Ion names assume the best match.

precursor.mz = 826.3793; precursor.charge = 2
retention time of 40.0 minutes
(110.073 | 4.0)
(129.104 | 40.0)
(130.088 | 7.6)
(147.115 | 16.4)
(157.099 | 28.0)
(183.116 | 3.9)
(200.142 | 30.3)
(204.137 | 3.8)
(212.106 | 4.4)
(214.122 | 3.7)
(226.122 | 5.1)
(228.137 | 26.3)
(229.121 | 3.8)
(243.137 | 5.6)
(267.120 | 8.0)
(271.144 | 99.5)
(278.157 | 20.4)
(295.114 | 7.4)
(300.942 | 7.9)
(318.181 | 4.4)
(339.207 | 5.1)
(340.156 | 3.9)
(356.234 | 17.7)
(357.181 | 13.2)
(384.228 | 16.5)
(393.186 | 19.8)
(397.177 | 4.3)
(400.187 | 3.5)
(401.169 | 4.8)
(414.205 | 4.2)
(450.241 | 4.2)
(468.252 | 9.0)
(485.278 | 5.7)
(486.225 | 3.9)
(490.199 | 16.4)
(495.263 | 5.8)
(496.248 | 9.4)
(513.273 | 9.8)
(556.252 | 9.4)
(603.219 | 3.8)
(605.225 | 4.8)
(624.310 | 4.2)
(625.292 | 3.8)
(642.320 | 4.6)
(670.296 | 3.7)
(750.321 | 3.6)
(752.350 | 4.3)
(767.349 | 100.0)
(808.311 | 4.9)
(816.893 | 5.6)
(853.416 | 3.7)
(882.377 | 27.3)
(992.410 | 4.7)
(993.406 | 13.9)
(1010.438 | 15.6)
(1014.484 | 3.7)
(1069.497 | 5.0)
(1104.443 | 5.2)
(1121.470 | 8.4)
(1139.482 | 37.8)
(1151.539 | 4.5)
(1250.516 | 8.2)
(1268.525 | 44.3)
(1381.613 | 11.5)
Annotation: 147.115 y1; 278.157 y2; 393.186 y3; 556.252 y4; 670.296 y5; 767.349 y6; 882.377 y7; 1010.438 y8; 1139.482 y9; 1268.525 y10; 1381.613 y11; 157.099 b2; 271.144 b3; 384.228 b4; 513.273 b5; 642.320 b6; 130.088 y1-NH3; 750.321 y6-NH3; 993.406 y8-NH3; 1121.470 y9-H2O; 1250.516 y10-H2O; 495.263 b5-H2O; 496.248 b5-NH3; 624.310 b6-H2O; 625.292 b6-NH3; 129.104 a2; 356.234 a4; 485.278 a5; 200.142 NL-CO internal; 212.106 PN internal; 214.122 VN internal; 228.137 NL internal; 243.137 LE internal; 357.181 NLE internal; 486.225 NLEE internal; 490.199 DPNY internal
Proposed sequence: GVNLEEQDPNYDMK
Conf.: 0.99
Modifications: none | Chemical formula: C69H106N18O27S | Backbone bonds with an ion: 12 of 13 | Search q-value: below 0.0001 | Neutral mass: 1650.744 Da

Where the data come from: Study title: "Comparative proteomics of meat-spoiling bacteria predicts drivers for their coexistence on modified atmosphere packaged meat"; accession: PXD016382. Sample details: material: bacterial cells; medium: meat simulation medium; time: exponential growth phase. Proteins were proteolysed with trypsin. Peptides were fragmented with HCD and the spectra were recorded on Q Exactive HF-X.